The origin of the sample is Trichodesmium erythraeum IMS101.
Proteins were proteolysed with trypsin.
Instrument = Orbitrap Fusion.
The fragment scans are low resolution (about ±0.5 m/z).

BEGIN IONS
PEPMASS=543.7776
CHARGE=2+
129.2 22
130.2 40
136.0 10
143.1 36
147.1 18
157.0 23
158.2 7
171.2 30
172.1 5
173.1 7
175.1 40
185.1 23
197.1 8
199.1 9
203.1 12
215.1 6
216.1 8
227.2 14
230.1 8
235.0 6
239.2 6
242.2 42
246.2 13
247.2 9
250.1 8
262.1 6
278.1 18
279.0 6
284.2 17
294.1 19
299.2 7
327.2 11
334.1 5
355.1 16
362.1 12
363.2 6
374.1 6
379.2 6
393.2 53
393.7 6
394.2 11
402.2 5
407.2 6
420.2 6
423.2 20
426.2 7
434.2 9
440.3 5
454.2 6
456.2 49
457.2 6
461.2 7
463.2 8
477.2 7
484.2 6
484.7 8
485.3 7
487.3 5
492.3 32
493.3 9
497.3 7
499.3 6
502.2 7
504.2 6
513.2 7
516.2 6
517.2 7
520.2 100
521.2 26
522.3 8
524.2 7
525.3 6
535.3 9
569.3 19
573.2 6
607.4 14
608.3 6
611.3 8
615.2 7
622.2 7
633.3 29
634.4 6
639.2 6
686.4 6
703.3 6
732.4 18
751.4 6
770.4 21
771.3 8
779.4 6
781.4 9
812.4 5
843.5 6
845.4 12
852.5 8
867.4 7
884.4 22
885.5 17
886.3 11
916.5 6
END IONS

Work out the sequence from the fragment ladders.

With m/z 543.7776 and charge 2+, the precursor has a neutral mass of 1085.541 Da.

y-ion series, C-terminus onward, starting at 19.018 (water plus a proton):
y1 147.1: +128.1 = K/Q
y2 246.2: +99.1 = V
y3 393.2: +147.0 = F
y4 492.3: +99.1 = V
y5 607.4: +115.1 = D
y6 770.4: +163.0 = Y
y7 884.4: +114.0 = N
From the end of the y ladder to the whole peptide (MH+): 202.1 = a gap consistent with A + M, or D + S, or T + T

These singly charged ions give only part of the sequence: (202.1 Da)NYDVFV(K/Q).

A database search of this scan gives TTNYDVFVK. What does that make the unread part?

202.1: TT, 202.095 by calculation
Calculated mass 1085.539 Da; observed 1085.541 Da.

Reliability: 0.99
Ions assigned: 136.0 [Imm-Y], 147.1 [y1], 175.1 [a2], 185.1 [b2-H2O], 203.1 [b2], 246.2 [y2], 299.2 [b3-H2O], 393.2 [y3], 463.2 [b4-NH3], 492.3 [y4], 493.3 [y4 isotope], 607.4 [y5], 608.3 [y5 isotope], 770.4 [y6], 771.3 [y6 isotope], 867.4 [y7-NH3], 884.4 [y7]